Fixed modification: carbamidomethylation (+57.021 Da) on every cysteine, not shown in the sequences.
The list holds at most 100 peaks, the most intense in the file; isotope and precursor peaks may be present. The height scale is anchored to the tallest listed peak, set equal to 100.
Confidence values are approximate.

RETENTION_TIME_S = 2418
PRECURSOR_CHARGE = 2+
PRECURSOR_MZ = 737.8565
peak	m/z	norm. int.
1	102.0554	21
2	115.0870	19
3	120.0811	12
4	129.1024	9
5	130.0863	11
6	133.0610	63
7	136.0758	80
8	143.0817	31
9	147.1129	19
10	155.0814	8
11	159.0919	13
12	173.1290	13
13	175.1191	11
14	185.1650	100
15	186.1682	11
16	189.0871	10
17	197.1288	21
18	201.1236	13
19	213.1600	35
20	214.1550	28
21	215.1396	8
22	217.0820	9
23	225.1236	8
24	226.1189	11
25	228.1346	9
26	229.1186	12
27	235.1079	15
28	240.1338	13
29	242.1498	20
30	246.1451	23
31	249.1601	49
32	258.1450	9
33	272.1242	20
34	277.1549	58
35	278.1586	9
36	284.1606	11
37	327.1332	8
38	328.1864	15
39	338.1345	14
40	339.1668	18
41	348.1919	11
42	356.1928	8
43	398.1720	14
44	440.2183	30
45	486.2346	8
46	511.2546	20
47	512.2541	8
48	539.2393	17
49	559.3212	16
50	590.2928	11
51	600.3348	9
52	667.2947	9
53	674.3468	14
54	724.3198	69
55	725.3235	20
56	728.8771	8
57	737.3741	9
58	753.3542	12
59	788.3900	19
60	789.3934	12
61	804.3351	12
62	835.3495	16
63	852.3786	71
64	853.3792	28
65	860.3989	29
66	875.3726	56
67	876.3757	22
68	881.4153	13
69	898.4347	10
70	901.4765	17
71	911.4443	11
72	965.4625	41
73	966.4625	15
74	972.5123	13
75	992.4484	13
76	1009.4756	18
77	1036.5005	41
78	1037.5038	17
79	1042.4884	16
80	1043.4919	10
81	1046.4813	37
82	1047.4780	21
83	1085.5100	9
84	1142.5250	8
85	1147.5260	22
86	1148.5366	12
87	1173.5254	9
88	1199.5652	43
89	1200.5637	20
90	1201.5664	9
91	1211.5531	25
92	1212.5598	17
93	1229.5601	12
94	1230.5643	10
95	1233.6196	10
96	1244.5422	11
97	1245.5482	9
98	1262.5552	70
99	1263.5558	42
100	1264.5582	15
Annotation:
147.1129,y1
860.3989,y8
1046.4813,y9
1147.5260,y10
1262.5552,y11
213.1600,b2
328.1864,b3
129.1024,y1-H2O
130.0863,y1-NH3
1244.5422,y11-H2O
185.1650,a2
102.0554,Imm-E
159.0919,Imm-W
186.1682,a2 isotope
1047.4780,y9 isotope
1148.5366,y10 isotope
1245.5482,y11-H2O isotope
1263.5558,y11 isotope
1264.5582,y11 2nd isotope
Interpretation: VIDTWN[Ammonia-loss]GTSEELK (outside chance, 35%)
Measured neutral mass: 1473.698 Da

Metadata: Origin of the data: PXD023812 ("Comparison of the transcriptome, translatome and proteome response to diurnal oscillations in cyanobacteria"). organism=Synechocystis sp. PCC 6803 substr. GT-I. Digested with trypsin. Tandem mass spectra were obtained on Q Exactive HF by means of HCD fragmentation.